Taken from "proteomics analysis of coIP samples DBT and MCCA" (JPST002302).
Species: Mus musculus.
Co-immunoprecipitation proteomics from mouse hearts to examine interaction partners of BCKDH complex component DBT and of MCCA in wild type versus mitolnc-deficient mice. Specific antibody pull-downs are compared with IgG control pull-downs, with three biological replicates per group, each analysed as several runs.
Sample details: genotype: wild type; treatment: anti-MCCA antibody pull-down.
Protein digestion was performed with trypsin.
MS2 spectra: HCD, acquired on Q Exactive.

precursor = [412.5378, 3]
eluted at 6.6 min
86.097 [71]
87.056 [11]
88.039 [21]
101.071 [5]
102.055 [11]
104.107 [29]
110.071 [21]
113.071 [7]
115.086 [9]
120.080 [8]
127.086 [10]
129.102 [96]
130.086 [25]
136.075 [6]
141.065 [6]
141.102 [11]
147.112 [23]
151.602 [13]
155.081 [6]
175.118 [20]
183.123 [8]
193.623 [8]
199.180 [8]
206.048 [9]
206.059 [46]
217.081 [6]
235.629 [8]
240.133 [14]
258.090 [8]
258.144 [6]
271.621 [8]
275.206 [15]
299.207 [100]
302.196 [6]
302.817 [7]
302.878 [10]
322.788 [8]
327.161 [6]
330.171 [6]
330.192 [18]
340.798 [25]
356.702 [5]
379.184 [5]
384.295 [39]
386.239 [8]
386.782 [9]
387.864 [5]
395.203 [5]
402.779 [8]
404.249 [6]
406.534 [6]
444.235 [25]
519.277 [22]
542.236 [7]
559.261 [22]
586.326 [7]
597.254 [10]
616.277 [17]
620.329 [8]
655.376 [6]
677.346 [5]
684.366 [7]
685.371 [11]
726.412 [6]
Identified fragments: [(147.112, "y1"), (275.206, "y2"), (404.249, "y3"), (519.277, "y4"), (620.329, "y5"), (677.346, "y6"), (183.123, "b1"), (330.192, "b2"), (444.235, "b3"), (559.261, "b4"), (616.277, "b5"), (129.102, "y1-H2O"), (130.086, "y1-NH3"), (386.239, "y3-H2O"), (193.623, "y3-H2O++"), (330.171, "y6-H2O++"), (542.236, "b4-NH3"), (271.621, "b4-NH3++"), (302.196, "a2"), (406.534, "precursor-H2O+++"), (87.056, "Imm-N"), (88.039, "Imm-D"), (102.055, "Imm-E"), (120.080, "Imm-F")]
Proposed sequence: [+26.0157]-RFNDGTDEKK [fairly confident, 85%]
Mods: an acetaldehyde adduct on the N-terminus; Precursor mass error: -2.1 ppm; Protein's organism: Mus musculus; Residues the ladder does not order: none